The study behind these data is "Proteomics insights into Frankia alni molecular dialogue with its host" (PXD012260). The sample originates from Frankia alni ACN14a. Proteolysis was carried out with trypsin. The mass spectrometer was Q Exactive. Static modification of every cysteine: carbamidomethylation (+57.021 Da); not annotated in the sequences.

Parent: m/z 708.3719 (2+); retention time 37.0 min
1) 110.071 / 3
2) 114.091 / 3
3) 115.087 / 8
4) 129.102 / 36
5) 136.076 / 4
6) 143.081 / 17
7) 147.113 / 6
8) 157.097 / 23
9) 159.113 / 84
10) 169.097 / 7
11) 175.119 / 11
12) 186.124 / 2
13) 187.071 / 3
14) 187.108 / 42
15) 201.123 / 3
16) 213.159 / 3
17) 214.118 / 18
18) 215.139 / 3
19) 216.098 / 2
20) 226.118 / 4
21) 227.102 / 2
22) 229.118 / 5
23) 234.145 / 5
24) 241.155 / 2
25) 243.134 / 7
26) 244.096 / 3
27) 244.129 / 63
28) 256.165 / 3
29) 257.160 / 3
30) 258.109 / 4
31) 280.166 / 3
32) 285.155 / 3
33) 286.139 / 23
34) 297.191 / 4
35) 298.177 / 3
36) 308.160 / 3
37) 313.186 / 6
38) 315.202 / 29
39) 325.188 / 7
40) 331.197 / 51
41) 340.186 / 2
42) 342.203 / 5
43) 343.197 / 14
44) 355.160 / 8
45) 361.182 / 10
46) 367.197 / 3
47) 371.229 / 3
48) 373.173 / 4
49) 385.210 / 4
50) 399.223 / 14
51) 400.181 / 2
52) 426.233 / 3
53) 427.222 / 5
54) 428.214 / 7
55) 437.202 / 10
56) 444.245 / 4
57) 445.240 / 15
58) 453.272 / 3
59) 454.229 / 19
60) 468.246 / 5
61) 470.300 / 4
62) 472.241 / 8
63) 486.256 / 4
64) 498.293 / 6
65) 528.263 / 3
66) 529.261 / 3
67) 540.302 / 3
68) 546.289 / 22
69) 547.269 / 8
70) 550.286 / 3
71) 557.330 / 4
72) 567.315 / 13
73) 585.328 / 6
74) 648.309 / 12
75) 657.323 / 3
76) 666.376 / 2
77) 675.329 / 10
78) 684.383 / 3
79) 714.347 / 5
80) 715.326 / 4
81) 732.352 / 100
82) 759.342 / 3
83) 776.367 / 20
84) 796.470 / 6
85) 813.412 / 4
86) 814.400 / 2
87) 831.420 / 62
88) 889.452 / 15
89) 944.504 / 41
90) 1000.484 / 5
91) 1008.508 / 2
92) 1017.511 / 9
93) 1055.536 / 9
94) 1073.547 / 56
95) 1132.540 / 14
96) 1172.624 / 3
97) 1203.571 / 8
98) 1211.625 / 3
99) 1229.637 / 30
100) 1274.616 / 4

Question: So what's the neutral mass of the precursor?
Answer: The m/z less the proton mass (1.00728), all multiplied by 2, is 1414.729 Da.

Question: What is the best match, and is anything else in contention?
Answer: SVGVELVGETNPSK
Posterior probability: 0.99

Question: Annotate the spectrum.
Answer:
| m/z | ion |
|---|---|
| 129.102 | y1-H2O |
| 147.113 | y1 |
| 157.097 | int. VG |
| 159.113 | a2 |
| 169.097 | b2-H2O |
| 187.071 | int. GE |
| 187.108 | b2 |
| 201.123 | int. VE-CO |
| 213.159 | int. LV |
| 215.139 | int. EL-CO |
| 216.098 | int. TN |
| 226.118 | b3-H2O |
| 229.118 | int. VE |
| 234.145 | y2 |
| 243.134 | int. EL |
| 244.129 | b3 |
| 256.165 | int. VGV |
| 286.139 | int. GVE |
| 313.186 | y3-H2O |
| 315.202 | a4 |
| 325.188 | b4-H2O |
| 331.197 | y3 |
| 342.203 | int. VEL |
| 343.197 | b4 |
| 385.210 | int. VGVE |
| 399.223 | int. GVEL |
| 428.214 | y4-NH3 |
| 444.245 | a5 |
| 445.240 | y4 |
| 454.229 | b5-H2O |
| 472.241 | b5 |
| 529.261 | y5-NH3 |
| 546.289 | y5 |
| 557.330 | a6 |
| 567.315 | b6-H2O |
| 585.328 | b6 |
| 657.323 | y6-H2O |
| 666.376 | b7-H2O |
| 675.329 | y6 |
| 714.347 | y7-H2O |
| 715.326 | y7-NH3 |
| 732.352 | y7 |
| 813.412 | y8-H2O |
| 814.400 | y8-NH3 |
| 831.420 | y8 |
| 944.504 | y9 |
| 1055.536 | y10-H2O |
| 1073.547 | y10 |
| 1172.624 | y11 |
| 1211.625 | y12-H2O |
| 1229.637 | y12 |
Probably mixed in: AAAADQLQTWGER (2+, m/z 708.85): b2 143.081, y1 175.119, b3 214.118, b4 285.155, y3 361.182, b5 400.181, y5 648.309, y6 776.367, y7 889.452, y8 1017.511, y9 1132.540, y10 1203.571, y11 1274.616